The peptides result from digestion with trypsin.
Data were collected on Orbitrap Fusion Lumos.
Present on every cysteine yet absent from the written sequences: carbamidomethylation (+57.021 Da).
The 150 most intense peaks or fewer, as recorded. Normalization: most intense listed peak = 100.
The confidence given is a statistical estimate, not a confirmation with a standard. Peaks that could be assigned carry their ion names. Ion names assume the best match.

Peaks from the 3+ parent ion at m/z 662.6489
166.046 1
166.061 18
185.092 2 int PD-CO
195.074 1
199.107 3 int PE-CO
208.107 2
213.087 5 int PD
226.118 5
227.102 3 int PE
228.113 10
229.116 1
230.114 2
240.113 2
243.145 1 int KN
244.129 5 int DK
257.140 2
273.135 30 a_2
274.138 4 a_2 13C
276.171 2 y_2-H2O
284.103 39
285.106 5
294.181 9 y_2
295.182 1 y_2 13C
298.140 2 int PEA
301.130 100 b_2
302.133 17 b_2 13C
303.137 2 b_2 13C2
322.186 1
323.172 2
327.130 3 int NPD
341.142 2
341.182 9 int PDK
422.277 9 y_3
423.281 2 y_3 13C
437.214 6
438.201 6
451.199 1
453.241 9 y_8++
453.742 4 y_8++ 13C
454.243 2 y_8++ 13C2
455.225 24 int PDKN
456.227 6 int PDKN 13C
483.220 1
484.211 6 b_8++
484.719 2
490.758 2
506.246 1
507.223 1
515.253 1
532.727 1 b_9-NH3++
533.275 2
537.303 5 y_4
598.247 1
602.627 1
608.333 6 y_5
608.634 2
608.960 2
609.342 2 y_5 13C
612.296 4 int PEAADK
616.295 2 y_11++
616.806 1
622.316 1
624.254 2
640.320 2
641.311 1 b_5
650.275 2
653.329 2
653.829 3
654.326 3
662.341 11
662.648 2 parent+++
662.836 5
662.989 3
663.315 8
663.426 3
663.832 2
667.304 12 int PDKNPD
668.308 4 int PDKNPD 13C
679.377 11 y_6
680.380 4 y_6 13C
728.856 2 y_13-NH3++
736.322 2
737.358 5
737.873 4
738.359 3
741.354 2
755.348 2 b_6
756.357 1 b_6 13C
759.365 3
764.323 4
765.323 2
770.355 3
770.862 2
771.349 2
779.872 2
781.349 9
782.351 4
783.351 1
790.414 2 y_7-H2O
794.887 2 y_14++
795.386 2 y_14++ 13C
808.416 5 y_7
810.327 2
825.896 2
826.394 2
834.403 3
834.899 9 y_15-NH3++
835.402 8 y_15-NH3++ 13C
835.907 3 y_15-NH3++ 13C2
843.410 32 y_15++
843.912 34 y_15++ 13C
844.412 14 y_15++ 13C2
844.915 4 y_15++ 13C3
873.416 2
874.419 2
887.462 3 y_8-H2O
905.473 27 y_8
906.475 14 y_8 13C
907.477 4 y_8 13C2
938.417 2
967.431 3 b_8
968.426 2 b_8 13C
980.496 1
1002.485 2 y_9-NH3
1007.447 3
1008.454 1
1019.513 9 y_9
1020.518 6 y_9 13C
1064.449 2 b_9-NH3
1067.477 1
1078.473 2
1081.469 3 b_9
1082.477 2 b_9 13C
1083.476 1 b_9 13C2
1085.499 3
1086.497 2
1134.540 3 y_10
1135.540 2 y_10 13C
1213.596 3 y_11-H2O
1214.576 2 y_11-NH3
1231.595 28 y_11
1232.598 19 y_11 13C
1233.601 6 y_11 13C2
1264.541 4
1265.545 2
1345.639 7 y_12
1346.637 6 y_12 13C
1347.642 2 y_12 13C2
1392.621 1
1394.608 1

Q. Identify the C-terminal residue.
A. Residue: lysine (K).

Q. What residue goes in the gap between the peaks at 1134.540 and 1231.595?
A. The two peaks differ by 97.055; this matches proline (P), residue mass 97.053.

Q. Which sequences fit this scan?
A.
  YHPDKNPDNPEAADKFK | 99%

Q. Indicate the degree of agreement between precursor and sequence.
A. That is an error of -1.5 ppm, since the calculated m/z is 662.6499.

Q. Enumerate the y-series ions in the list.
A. y2, y3, y4, y5, y6, y7, y8, y9, y10, y11, y12, y14 and y15.

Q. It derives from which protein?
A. DnaJ homolog subfamily C member 5 (DNAJC5, Q9H3Z4), residues 42 to 58.

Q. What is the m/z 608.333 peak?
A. The ion y_5 gives the peak at m/z 608.333; it corresponds to the last 5 residues (ADKFK), charge 1+.